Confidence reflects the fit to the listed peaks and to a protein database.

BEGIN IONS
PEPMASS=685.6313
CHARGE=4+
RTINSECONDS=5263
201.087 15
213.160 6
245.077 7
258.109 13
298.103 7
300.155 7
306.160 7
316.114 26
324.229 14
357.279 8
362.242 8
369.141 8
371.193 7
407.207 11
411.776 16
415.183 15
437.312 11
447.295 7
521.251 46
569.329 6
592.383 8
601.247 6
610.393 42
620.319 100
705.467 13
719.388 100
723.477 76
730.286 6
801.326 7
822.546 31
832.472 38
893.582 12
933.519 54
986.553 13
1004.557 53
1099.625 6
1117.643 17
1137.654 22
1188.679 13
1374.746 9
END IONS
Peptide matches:
#1 ASKPLLIVAEDVEGEALATLVVNTMR [0.99]
Modifications: none
Chemical formula: C120H207N31O39S
Monoisotopic mass: 2738.4888 Da
Explained intensity: 96%
Cleavages seen: 16 of 25
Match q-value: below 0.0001
From protein: Chaperonin GroEL (groEL, Q7MAZ7)
Location: 243-268
Protein's organism: Photorhabdus laumondii
Neutral mass: 2738.496 Da
Matched peaks: {"201.087": "int. AE", "213.160": "int. IV", "245.077": "int. ED", "258.109": "int. GEA", "298.103": "int. AED-18", "300.155": "int. VAE", "306.160": "y2", "316.114": "int. AED", "324.229": "int. PLL", "362.242": "b7^2+", "371.193": "int. GEAL", "407.207": "y3", "411.776": "b8^2+", "415.183": "int. VAED", "437.312": "int. PLLI", "447.295": "b9^2+", "521.251": "y4", "569.329": "b11^2+", "592.383": "b6-18", "610.393": "b6", "620.319": "y5", "705.467": "b7-18", "719.388": "y6", "723.477": "b7", "822.546": "b8", "832.472": "y7", "893.582": "b9", "933.519": "y8", "986.553": "y9-18", "1004.557": "y9", "1099.625": "y10-18", "1117.643": "y10", "1137.654": "b11", "1188.679": "y11", "1374.746": "y13"}

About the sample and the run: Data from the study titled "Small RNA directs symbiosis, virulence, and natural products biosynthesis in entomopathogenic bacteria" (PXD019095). Origin (species): Photorhabdus laumondii. Protease used: trypsin. What were the spectra measured on? Q Exactive.